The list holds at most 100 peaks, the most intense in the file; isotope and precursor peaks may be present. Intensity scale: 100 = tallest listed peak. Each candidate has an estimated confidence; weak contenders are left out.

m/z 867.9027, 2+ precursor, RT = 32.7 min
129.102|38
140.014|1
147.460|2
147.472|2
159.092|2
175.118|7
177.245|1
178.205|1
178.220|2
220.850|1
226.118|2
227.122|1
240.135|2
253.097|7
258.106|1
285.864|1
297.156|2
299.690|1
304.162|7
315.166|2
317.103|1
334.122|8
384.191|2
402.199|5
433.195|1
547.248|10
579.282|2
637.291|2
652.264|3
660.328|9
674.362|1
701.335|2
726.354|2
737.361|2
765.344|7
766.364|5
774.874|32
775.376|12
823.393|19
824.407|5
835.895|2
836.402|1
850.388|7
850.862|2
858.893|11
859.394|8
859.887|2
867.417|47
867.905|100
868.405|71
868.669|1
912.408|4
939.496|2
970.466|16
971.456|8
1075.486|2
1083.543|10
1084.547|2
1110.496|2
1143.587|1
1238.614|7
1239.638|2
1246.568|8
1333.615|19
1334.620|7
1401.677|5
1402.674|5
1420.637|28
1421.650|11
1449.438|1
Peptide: GEKSSM(diox)LFYINEER [probable, 90%]
Theoretical neutral mass: 1733.7931 Da | Precursor error: -1.3 ppm | Intensity explained: 71% | Bonds covered: 12 of 13 | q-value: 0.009 | Order not shown by the fragments: G1-E2
Peak labels:
- p++, 867.905
- p++ iso1, 868.405
- y12++, 774.874
- y11+, 1420.637
- y10+, 1333.615
- y6+, 823.393
- y7+, 970.466
- y12++ iso1, 775.376
- p-H2O++, 858.893
- y11+ iso1, 1421.650
- y4+, 547.248
- y8+, 1083.543
- y5+, 660.328
- p-H2O++ iso1, 859.394
- y9+, 1246.568
- y7+ iso1, 971.456
- y2+, 304.162
- y10+ iso1, 1334.620
- y1+, 175.118
- b7+, 765.344
- b4+, 402.199
- y6+ iso1, 824.407
- y12-NH3++, 766.364
- b8+, 912.408
- b6+, 652.264
- b9+, 1075.486
- b3+, 315.166
- y8+ iso1, 1084.547
- b3-H2O+, 297.156
- b4-H2O+, 384.191
- p-H2O++ iso2, 859.887
- y3+, 433.195

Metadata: Synthetic tryptic peptides representing human proteins were made in pools of about 1,000 peptides and measured by LC-MS/MS. Runs differ by peptide pool and by fragmentation method (HCD, CID, ETD, EThCD), to build a spectral library for deep-learning spectrum prediction. Conditions of this sample: run type: standard; material: synthetic tryptic peptide pool. MS instrument: Orbitrap Fusion ETD | fragmentation: HCD. Origin: chemical peptide synthesis.